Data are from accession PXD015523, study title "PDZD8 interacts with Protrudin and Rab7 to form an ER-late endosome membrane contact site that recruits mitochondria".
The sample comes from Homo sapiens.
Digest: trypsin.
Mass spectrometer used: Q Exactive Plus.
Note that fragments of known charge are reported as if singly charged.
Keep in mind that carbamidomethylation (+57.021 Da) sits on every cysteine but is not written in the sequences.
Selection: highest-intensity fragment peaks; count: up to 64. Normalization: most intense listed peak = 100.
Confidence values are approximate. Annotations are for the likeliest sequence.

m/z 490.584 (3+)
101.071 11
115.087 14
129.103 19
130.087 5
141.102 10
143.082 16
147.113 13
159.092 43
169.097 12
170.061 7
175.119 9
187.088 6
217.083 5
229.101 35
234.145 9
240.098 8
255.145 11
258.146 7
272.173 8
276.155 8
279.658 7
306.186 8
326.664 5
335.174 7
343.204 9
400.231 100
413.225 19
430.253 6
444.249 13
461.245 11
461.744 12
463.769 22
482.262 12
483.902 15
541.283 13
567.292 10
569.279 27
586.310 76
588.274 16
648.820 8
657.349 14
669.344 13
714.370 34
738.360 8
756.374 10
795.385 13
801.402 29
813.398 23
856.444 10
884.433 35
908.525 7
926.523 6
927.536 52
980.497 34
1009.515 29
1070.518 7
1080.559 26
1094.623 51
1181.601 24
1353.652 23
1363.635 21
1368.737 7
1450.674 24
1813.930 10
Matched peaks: {"y1": 175.119, "y2": 272.173, "y3": 343.204, "y4": 400.231, "y5": 586.310, "y6": 657.349, "y7": 714.370, "y8": 801.402, "b3": 413.225, "b4": 541.283, "b5": 669.344, "b5++": 335.174, "b6": 756.374, "b7": 813.398, "b8": 884.433, "b9": 1070.518, "y2-NH3": 255.145, "y5-NH3": 569.279, "b5-NH3++": 326.664, "b6-H2O": 738.360, "b7-H2O": 795.385, "a8": 856.444, "internal AP-CO": 141.102, "internal AP": 169.097, "immonium Q": 101.071, "immonium W": 159.092}
Ranked matches:
- RQQQQSGAWGAPR 0.99
Monoisotopic mass: 1468.7284 Da; Explained intensity: 48%; Bonds covered: 10 of 12; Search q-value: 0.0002; Source protein: Leucine-rich repeat and calponin homology domain-containing protein 4 (LRCH4, O75427); Species: Homo sapiens; Stretches of unproven order: R1-Q3